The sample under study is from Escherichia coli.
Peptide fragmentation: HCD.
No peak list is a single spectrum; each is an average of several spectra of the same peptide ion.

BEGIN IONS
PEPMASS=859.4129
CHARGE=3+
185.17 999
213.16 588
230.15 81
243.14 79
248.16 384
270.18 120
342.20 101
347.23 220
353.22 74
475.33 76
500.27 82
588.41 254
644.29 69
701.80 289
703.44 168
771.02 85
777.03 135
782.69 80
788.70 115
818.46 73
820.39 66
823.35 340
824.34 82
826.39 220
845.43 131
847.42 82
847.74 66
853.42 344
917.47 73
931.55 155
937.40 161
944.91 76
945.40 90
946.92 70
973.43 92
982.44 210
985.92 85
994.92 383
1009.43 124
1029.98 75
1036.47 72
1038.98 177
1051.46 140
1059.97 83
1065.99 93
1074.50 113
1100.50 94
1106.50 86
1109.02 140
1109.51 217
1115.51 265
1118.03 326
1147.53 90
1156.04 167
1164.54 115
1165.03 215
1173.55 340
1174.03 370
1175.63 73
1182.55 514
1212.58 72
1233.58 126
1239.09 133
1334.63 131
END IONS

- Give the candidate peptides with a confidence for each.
  VLESAIANAEHNDGADIDDLKVTK plus a potassium ion in place of a proton (+37.956 Da), site not determined
Estimated confidence: 99%

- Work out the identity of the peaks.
  y2 +TK (248.16), y3 +V (347.23), y4 +K (475.33), y5 +L (588.41), y6 +D (703.44), y7 +D (818.46), y8 +I (931.55), y17 2+ (946.92), y18 2+ +A (982.44), y19 2+ +I (1038.98), y20 2+ +A (1074.50), y21 2+ +S (1118.03), y22 2+ +E (1182.55), y22 3+ (788.70), y23 2+ +L (1239.09), y23 3+ (826.39), b2 +VL (213.16), b3 +E (342.20), b5 +SA (500.27), b10 (1036.47), b11 +H (1173.55), b12 2+ +N (644.29), b13 2+ +D (701.80), b16 2+ +GAD (823.35), b18 2+ +ID (937.40), b19 2+ +D (994.92), b20 2+ +L (1051.46), b21 2+ +K (1115.51), b22 2+ +V (1165.03), y2-H2O (230.15), y18-H2O 2+ (973.43), y19-H2O 2+ (1029.98), y20-NH3 2+ (1065.99), y21-H2O 2+ (1109.02), y21-NH3 2+ (1109.51), y22-NH3 2+ (1174.03), b19-H2O 2+ (985.92), b21-H2O 2+ (1106.50), b22-H2O 2+ (1156.04), a2 (185.17), p-H2O 3+ (853.42), int LE (243.14)